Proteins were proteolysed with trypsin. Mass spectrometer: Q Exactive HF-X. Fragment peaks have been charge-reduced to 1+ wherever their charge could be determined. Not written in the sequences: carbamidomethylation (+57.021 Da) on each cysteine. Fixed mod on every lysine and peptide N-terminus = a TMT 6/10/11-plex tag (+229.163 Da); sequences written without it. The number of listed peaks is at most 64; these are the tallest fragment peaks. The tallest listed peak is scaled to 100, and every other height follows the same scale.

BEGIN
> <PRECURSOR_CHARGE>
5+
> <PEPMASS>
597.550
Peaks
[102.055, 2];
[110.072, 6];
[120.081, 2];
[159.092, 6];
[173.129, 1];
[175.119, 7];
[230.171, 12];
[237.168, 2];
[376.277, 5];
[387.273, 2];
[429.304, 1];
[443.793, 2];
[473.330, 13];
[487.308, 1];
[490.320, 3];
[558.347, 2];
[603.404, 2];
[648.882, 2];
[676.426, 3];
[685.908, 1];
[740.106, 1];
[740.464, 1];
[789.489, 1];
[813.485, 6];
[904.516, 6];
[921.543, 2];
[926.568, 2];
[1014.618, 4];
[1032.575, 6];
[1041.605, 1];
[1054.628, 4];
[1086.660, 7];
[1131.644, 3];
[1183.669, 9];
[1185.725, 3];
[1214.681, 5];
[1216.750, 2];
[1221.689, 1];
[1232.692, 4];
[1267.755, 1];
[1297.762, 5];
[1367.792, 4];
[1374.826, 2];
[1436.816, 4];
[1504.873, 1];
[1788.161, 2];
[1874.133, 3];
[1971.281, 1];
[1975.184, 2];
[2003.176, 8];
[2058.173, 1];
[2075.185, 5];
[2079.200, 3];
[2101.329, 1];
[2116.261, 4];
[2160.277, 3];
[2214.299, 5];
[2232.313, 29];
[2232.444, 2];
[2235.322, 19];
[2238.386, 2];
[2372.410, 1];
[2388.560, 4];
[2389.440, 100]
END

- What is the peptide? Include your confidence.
  IAVYHLQELASAELAKEWPK
Probability: 0.99

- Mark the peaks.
  376.277  y1 +K
473.330  y2 +P
237.168  y2^2
1216.750  y6
2058.173  y14
676.426  b4
813.485  b5 +H
926.568  b6 +L
1054.628  b7 +Q
1183.669  b8 +E
648.882  b9^2 +L
1367.792  b10 +A
1436.816  b11-H2O
102.055  E immonium
110.072  H immonium
159.092  W immonium
230.171  tag ion

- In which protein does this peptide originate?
  Zinc finger protein 512 (ZNF512, Q96ME7), residues 345 to 364.